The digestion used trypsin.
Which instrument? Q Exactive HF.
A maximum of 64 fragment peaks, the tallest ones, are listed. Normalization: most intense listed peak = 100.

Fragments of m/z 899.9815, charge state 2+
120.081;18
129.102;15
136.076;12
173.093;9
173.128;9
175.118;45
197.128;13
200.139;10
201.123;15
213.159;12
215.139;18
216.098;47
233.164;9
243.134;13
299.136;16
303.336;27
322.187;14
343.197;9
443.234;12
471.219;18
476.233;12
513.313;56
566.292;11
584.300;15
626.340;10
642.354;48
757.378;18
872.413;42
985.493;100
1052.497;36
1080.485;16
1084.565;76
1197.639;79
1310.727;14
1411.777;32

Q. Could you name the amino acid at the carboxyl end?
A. Arginine [R].

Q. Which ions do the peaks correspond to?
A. 175.118 = y1 +R | 513.313 = y4 +PQI | 642.354 = y5 +E | 757.378 = y6 +D | 872.413 = y7 +D | 985.493 = y8 +I | 1084.565 = y9 +V | 1197.639 = y10 +L | 1310.727 = y11 +I | 1411.777 = y12 +T | 216.098 = b2 +SQ | 299.136 = b3-18 | 471.219 = b5-18 | 584.300 = b6-18 | 173.093 = internal TA | 197.128 = internal TI-18 | 213.159 = internal LV | 215.139 = internal TI

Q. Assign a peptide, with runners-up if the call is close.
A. SQTATILVIDDEPQIR - 99%

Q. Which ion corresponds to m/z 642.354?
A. The peak at m/z 642.354 comes from y5, that is, the last 5 residues (EPQIR), charge 1+.

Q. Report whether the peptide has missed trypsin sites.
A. There are none.